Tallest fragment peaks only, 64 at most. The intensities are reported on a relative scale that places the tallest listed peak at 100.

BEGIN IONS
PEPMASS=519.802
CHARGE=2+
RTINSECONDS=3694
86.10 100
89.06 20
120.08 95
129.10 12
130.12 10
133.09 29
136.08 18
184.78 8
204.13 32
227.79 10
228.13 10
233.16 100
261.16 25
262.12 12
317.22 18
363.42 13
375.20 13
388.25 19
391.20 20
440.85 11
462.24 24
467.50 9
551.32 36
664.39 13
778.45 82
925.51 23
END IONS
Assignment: LFNLYALGK
Probability: 0.99
Calculated monoisotopic mass: 1037.5910 Da; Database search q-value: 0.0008; Precursor neutral mass: 1037.589 Da; Residues whose order the peaks leave open: G8-K9
Fragment assignments: y2 204.13 | y3 317.22 | y4 388.25 | y5 551.32 | y7 778.45 | y8 925.51 | b2 261.16 | b3 375.20 | y1-18 129.10 | a2 233.16 | int. NL 228.13 | int. FN 262.12 | int. NLY 391.20 | int. NLYA 462.24 | Imm-L/I 86.10 | Imm-F 120.08 | Imm-Y 136.08

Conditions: The biological material was derived from Arabidopsis thaliana. The digestion used trypsin. The spectra come from Orbitrap Eclipse, and fragmentation was by HCD.